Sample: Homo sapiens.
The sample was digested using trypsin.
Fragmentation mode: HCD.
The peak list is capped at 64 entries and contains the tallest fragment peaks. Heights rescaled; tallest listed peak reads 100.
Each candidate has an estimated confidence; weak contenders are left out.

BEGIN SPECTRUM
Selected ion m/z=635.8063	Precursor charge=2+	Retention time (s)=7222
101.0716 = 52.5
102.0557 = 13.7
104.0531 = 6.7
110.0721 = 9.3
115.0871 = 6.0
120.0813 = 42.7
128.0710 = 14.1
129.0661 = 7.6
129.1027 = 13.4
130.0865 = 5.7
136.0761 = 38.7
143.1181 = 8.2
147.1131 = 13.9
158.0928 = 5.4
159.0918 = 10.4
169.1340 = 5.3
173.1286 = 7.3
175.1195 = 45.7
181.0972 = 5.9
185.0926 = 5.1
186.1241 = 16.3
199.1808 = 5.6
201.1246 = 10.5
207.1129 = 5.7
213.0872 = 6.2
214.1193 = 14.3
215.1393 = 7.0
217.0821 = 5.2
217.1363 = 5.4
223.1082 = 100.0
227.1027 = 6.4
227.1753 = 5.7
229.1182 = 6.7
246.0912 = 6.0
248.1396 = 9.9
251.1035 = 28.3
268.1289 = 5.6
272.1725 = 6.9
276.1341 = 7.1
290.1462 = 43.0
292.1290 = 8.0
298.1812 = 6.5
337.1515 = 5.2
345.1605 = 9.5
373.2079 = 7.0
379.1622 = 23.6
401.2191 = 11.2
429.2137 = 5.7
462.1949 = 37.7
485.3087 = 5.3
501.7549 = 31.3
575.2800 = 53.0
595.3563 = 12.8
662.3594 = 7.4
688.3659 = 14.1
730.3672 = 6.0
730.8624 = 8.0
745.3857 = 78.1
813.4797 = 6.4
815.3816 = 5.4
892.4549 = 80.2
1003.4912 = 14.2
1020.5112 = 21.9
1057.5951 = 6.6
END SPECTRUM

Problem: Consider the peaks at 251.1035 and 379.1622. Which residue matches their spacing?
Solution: The gap comes to 128.0587. The residue that fits is glutamine (Q), residue mass 128.0586.

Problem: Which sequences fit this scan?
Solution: SYQFGIIGN[Deamidated]DR 0.99

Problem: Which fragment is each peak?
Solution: imm(Q) (101.0716); imm(F) (120.0813); imm(Y) (136.0761); y1-NH3 (158.0928); y1 (175.1195); internal-II-CO (199.1808); a2 (223.1082); internal-II (227.1753); internal-QF-CO (248.1396); b2 (251.1035); internal-QF (276.1341); y2 (290.1462); internal-YQ (292.1290); b3 (379.1622); y4 (462.1949); y9-H2O++ (501.7549); y5 (575.2800); y6 (688.3659); y7 (745.3857); y8 (892.4549); y9-NH3 (1003.4912); y9 (1020.5112)

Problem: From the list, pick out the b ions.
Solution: b2 and b3.

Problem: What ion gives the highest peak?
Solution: Identity of m/z 223.1082: a2 - the first 2 residues (SY), charge 1+, minus CO.

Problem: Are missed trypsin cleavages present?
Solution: None were missed.

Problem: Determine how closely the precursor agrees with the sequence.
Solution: The m/z should be 635.8068 in theory, so the error is -0.7 ppm.